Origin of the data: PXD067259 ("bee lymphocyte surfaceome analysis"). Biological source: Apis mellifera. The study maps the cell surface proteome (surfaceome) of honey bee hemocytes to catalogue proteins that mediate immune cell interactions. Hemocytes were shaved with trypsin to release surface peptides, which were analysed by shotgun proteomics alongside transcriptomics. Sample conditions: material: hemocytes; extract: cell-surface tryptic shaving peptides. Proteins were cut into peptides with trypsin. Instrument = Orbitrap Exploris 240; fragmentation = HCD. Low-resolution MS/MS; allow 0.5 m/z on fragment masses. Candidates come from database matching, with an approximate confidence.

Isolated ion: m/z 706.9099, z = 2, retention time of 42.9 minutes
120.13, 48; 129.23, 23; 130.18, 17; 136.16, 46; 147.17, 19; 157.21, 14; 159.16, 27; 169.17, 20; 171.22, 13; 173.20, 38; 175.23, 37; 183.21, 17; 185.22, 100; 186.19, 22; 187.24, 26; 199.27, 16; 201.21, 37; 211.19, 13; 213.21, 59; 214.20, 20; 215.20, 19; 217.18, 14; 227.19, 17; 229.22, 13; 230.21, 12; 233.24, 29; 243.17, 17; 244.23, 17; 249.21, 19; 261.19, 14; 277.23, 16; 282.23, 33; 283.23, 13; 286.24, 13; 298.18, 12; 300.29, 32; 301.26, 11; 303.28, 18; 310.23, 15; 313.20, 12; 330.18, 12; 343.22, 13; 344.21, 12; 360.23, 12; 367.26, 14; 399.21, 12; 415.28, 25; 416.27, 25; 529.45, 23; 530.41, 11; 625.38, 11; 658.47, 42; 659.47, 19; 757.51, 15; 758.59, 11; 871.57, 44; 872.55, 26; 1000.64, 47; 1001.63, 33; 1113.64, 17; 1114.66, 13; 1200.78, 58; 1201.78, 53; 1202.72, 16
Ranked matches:
1) VLSLENVELLQR [very strong]
PTMs: none
Molecular formula: C62H109N17O20
Monoisotopic mass: 1411.8035 Da
Precursor mass error: +1.3 ppm
Matched intensity: 47%
Backbone bonds with an ion: 10 of 11
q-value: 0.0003
Observed mass: 1411.805 Da
Residues whose order the peaks leave open: V1-L2
Assigned peaks: a2 (185.22), b2 (213.21), y10 (1200.78), y10 13C (1201.78), y8 (1000.64), y7 (871.57), y5 (658.47), y1 (175.23), y8 13C (1001.63), b3-H2O (282.23), b3 (300.29), y7 13C (872.55), y3 (416.27), y4 (529.45), y5 13C (659.47), y2 (303.28), y9 (1113.64), y6 (757.51), y1-H2O (157.21), y2-NH3 (286.24), y9 13C (1114.66)